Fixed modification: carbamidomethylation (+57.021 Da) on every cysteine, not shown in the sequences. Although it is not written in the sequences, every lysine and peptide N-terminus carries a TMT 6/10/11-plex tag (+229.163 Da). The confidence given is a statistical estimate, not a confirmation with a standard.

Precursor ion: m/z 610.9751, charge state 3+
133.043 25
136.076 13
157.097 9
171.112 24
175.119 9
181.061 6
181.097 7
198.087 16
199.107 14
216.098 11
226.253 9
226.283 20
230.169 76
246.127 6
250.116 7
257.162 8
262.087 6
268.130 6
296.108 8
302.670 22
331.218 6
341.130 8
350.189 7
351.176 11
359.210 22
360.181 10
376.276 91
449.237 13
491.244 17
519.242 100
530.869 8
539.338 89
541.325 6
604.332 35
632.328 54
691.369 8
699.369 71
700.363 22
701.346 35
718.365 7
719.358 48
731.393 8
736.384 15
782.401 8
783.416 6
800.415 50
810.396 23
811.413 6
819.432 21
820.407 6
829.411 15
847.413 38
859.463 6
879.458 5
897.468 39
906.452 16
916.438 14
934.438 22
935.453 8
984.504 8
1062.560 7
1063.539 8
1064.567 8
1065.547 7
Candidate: ECISQSPTCYK
How sure: firm
PTMs: only the fixed ones
Elemental formula: C72[13C]8H129N17[15N]2O25S2
Monoisotopic mass: 1829.9058 Da
Intensity explained: 76%
Taxon: Homo sapiens
Observed mass: 1829.903 Da
Residues the ladder does not order: none
Peak annotations: 376.276 = y_1; 539.338 = y_2; 699.369 = y_3; 350.189 = y_3++; 800.415 = y_4; 897.468 = y_5; 449.237 = y_5++; 984.504 = y_6; 359.210 = b_1; 519.242 = b_2; 632.328 = b_3; 719.358 = b_4; 847.413 = b_5; 934.438 = b_6; 782.401 = y_4-H2O; 879.458 = y_5-H2O; 701.346 = b_4-H2O; 829.411 = b_5-H2O; 916.438 = b_6-H2O; 331.218 = a_1; 491.244 = a_2; 604.332 = a_3; 906.452 = a_6; 171.112 = internal PT-CO; 181.097 = internal PT-H2O; 198.087 = internal SQ-H2O; 199.107 = internal PT; 216.098 = internal SQ; 262.087 = internal TC; 133.043 = imm C(cam); 136.076 = imm Y; 230.169 = intact tag

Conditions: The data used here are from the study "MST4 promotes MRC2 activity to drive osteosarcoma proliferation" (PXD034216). Sample: Homo sapiens. Sample details: strain: SaOS-2; material: osteosarcoma cells; tmt mix: MST4 overexpression and empty vector control, three replicates each. The proteins were cleaved with trypsin. Data were collected with HCD fragmentation on Orbitrap Fusion.